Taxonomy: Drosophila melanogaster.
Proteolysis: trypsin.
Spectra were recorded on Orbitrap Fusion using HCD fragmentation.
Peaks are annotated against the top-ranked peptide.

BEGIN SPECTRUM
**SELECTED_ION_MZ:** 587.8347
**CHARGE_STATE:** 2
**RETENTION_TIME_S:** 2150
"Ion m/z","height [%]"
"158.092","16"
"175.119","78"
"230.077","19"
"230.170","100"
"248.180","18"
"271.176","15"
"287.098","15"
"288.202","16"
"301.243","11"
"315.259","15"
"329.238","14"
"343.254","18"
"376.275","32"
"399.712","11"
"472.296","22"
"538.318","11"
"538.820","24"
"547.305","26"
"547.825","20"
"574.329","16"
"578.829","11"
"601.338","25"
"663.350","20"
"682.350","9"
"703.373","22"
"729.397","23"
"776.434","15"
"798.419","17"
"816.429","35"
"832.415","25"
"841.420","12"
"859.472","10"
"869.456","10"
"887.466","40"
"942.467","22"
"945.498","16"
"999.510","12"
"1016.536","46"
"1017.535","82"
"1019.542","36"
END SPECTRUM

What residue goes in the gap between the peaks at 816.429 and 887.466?
gap=71.037; residue=alanine (A); residue mass=71.037

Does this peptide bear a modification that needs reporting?
Yes, as follows: a TMT 6/10/11-plex tag on the N-terminus.

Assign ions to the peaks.
175.119 (y1); 288.202 (y2); 574.329 (y5); 703.373 (y6); 832.415 (y7); 343.254 (b1); 472.296 (b2); 601.338 (b3); 729.397 (b4); 816.429 (b5); 887.466 (b6); 158.092 (y1-NH3); 271.176 (y2-NH3); 798.419 (b5-H2O); 869.456 (b6-H2O); 315.259 (a1); 859.472 (a6); 578.829 (precursor-H2O 2+); 230.170 (tag ion)

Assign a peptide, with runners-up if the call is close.
[TMT6plex]-LEEQSALR (high, 99%)

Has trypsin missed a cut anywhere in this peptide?
No, none.

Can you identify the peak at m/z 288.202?
Peak at m/z 288.202, assigned y2: the last 2 residues (LR), charge 1+.